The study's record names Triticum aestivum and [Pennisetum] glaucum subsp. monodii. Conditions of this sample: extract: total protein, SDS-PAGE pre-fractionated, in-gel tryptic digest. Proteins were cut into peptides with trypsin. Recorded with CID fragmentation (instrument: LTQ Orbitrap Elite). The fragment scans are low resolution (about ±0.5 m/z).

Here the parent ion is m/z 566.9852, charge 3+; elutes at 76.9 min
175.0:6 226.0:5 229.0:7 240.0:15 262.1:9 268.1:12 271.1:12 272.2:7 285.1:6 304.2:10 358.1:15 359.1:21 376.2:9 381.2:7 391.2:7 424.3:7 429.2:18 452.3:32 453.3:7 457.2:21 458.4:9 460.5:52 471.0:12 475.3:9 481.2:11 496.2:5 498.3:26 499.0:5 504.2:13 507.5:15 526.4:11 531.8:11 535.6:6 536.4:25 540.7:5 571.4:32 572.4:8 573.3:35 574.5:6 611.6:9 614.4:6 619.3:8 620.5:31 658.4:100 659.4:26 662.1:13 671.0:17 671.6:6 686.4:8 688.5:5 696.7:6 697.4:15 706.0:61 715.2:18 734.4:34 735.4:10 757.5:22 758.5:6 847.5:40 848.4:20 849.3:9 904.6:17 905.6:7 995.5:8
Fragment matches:
m/z 175.0: y1 +R
m/z 359.1: y3 +SP
m/z 460.5: y4 +T
m/z 573.3: y5 +L
m/z 686.4: y6 +L
m/z 715.2: y13++
m/z 271.1: b2 +K(+43.01)V
m/z 481.2: b4 +PL
m/z 457.2: b8++
m/z 507.5: b9++ +T
m/z 620.5: b11++ +LL
m/z 671.0: b12++ +T
m/z 995.5: b9-H2O
m/z 498.3: b9-H2O++
m/z 574.5: y5 iso1
Peptide call: K(+43.01)VPLTSDQTLLTSPR
Assignment confidence: 80%
Runners-up: (+43.01)-KVPLTSDQTLLTSPR, 10%
The site of the modification is ambiguous.
Measured neutral mass: 1697.934 Da